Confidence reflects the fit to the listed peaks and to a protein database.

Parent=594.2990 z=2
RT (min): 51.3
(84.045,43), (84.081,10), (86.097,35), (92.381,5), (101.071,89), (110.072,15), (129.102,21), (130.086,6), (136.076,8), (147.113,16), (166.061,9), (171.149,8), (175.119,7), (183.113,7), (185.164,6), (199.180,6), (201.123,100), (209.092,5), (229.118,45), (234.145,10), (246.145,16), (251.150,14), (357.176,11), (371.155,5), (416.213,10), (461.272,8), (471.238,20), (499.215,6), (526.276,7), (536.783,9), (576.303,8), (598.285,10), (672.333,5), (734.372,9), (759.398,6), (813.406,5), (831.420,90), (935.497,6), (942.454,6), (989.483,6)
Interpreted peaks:
mz,ion
147.113,y1+
234.145,y2+
461.272,y4+
576.303,y5+
734.372,y7+
831.420,y8+
416.213,y8++
536.783,y10++
229.118,b2+
357.176,b3+
129.102,y1-H2O+
130.086,y1-NH3+
813.406,y8-H2O+
942.454,y9-NH3+
471.238,y9-H2O++
201.123,a2+
371.155,int(PSAD)
499.215,int(PSADQ)
598.285,int(PSADQV)
84.045,imm Q-NH3
84.081,imm K-NH3
86.097,imm L/I
101.071,imm Q
Peptide: DLQPSADQVSK
Probability: 99%
Calculated monoisotopic mass: 1186.5830 Da
Share of listed intensity explained: 81%
Cleavages seen: 8 of 10
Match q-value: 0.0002
Source protein: Very long-chain specific acyl-CoA dehydrogenase, mitochondrial (NEMVEDRAFT_v1g226991, A7SA87)
Residues whose order the peaks leave open: S5-A6, Q8-V9

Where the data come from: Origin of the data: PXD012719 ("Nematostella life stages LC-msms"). The sample material stems from Nematostella vectensis. Protein digestion was performed with trypsin. Instrument used: Q Exactive. Fragmentation used: HCD.